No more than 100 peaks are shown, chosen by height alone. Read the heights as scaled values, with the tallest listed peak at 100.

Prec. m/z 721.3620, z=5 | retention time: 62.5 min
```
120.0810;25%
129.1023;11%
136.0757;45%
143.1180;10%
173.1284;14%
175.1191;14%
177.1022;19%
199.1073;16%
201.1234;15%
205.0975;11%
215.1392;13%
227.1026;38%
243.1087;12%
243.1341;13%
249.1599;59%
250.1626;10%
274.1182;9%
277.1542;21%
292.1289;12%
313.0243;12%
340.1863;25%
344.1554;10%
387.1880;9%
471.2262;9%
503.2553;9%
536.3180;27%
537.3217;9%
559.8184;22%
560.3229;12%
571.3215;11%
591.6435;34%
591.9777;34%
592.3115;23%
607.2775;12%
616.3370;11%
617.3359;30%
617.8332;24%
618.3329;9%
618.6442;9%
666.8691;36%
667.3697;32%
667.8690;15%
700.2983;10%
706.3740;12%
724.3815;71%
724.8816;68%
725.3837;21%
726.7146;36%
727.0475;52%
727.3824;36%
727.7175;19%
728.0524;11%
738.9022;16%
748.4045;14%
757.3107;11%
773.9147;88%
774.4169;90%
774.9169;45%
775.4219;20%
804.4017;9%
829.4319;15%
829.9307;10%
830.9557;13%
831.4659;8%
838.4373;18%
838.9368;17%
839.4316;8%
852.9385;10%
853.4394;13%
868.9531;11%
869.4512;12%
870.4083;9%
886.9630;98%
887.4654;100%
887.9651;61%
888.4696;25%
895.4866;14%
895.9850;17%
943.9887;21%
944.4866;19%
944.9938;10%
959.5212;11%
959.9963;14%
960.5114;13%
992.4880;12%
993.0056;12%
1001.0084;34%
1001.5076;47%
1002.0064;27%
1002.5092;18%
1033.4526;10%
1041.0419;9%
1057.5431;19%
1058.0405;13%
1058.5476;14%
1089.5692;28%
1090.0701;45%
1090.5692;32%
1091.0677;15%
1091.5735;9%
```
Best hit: YLPEIMNDGLTNQINNPEVDVDITRPDTFIR
Match confidence: confident
Molecular formula: C157H248N42O53S; Theoretical neutral mass: 3601.7723 Da; Share of listed intensity explained: 72%; Protein: Glypican-6 (GPC6, Q9Y625); Species: Homo sapiens; Measured neutral mass: 3601.774 Da; Order taken from the database: Y1-L2, P3-E4, M6-G9, L10-Q13, I23-R25, P26-D27, T28-I30
Ions assigned:
  120.0810 imm. F
  136.0757 imm. Y
  175.1191 y1
  199.1073 PE-CO internal
  215.1392 LT internal
  227.1026 PE internal
  243.1087 NQ internal
  243.1341 EI internal
  249.1599 a2
  250.1626 a2 iso1
  277.1542 b2
  340.1863 LPE internal
  344.1554 TNQ internal
  387.1880 DGLT internal
  471.2262 PEIM internal
  503.2553 b4
  536.3180 y4
  537.3217 y4 iso1
  559.8184 y9++
  560.3229 y9++ iso1
  591.6435 y15+++
  591.9777 y15+++ iso1
  592.3115 y15+++ iso2
  616.3370 b5
  617.3359 y10++
  617.8332 y10++ iso1
  618.3329 y10++ iso2
  666.8691 y11++
  667.3697 y11++ iso1
  667.8690 y11++ iso2
  700.2983 PEIMND internal
  724.3815 y12++
  724.8816 y12++ iso1
  725.3837 y12++ iso2
  748.4045 y6
  773.9147 y13++
  774.4169 y13++ iso1
  774.9169 y13++ iso2
  775.4219 y13++ iso3
  829.4319 y14-H2O++
  829.9307 y14-H2O++ iso1
  838.4373 y14++
  838.9368 y14++ iso1
  839.4316 y14++ iso2
  886.9630 y15++
  887.4654 y15++ iso1
  887.9651 y15++ iso2
  888.4696 y15++ iso3
  943.9887 y16++
  944.4866 y16++ iso1
  944.9938 y16++ iso2
  992.4880 y17-NH3++
  1001.0084 y17++
  1001.5076 y17++ iso1
  1002.0064 y17++ iso2
  1002.5092 y17++ iso3
  1033.4526 b9
  1057.5431 y18++
  1058.0405 y18++ iso1
  1058.5476 y18++ iso2

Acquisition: The sample under study is from Homo sapiens. For digestion, trypsin was used. For these spectra the fragmentation method was HCD.